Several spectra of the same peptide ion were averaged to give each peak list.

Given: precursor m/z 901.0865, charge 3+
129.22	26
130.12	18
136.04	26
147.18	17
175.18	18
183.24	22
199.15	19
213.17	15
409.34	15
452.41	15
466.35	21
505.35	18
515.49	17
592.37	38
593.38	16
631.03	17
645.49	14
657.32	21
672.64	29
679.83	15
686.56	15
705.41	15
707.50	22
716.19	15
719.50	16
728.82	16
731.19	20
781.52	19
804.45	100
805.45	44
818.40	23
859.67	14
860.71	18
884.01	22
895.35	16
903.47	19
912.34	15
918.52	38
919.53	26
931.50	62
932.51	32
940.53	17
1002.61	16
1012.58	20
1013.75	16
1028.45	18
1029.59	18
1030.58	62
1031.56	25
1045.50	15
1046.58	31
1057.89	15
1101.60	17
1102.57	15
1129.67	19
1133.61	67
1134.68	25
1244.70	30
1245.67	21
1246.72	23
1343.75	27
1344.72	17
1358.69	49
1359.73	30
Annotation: 175.18 y1 +R, 505.35 y4 +SWG, 592.37 y5 +S, 707.50 y6 +D, 804.45 y7 +P, 918.52 y8 +N, 1046.58 y9 +Q, 1133.61 y10 +S, 1246.72 y11 +L, 1343.75 y12 +P, 672.64 y12++, 818.40 b7, 931.50 b8 +L, 466.35 b8++, 1030.58 b9 +V, 1129.67 b10 +V, 1244.70 b11 +D, 1358.69 b12 +N, 679.83 b12++, 1012.58 b9-H2O, 719.50 b13-H2O++, 940.53 b17-H2O++, 903.47 a8, 1002.61 a9, 895.35 p-H2O+++, 593.38 y5 iso1, 805.45 y7 iso1, 919.53 y8 iso1, 932.51 b8 iso1, 1013.75 b9-H2O iso1, 1031.56 b9 iso1, 1134.68 y10 iso1, 1245.67 b11 iso1, 1344.72 y12 iso1, 1359.73 b12 iso1
Best candidate: EEDRSSNLVVDNPLSQNPDSSWGR
Estimated confidence: near certain
Elemental formula: C111H173N35O44

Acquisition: Sample origin: Zea mays. Precursor fragmentation: HCD. Fragment m/z values are accurate only to about 0.5.